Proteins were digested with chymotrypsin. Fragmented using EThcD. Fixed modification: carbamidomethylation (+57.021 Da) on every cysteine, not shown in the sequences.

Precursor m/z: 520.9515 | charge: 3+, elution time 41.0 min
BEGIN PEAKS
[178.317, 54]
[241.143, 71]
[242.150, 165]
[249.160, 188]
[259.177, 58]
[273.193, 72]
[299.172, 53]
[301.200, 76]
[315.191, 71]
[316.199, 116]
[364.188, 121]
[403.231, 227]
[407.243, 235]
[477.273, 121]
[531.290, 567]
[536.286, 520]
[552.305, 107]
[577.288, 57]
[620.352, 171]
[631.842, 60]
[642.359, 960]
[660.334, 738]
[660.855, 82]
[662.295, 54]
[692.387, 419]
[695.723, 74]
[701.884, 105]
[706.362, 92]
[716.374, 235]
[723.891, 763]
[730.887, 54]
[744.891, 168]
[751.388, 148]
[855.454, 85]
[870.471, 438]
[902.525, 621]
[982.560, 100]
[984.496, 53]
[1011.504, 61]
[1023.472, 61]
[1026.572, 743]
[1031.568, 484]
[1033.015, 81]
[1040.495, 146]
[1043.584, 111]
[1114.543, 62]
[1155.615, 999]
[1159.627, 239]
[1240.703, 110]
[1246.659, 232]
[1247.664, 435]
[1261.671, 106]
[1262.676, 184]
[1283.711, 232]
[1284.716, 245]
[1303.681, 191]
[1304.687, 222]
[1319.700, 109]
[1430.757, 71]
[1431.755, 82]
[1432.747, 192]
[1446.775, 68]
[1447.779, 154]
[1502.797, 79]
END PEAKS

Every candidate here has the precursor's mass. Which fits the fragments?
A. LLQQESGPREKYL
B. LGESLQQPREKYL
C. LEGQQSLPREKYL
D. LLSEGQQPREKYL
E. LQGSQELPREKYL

Answer: E
Matching the b, y, c and z ions to the spectrum gives 15 for A, 17 for B, 18 for C, 16 for D and 27 for E.

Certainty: firm, 99%
Ion assignments:
b2	242.15
c2	259.18
b3	299.17
c3-H	315.19
c3	316.20
c4	403.23
z3	407.24
c5	531.29
z4	536.29
y4	552.31
y10++	631.84
c11++	642.36
c6	660.33
z5	692.39
z12++	716.37
c12++	723.89
c8	870.47
z7	902.53
c9	1026.57
z8	1031.57
c10	1155.62
z9	1159.63
z10	1246.66
z10+H	1247.66
y10	1262.68
c11	1283.71
c11 isotope	1284.72
z11	1303.68
z11+H	1304.69
y11	1319.70
z12+H	1432.75
c12	1446.78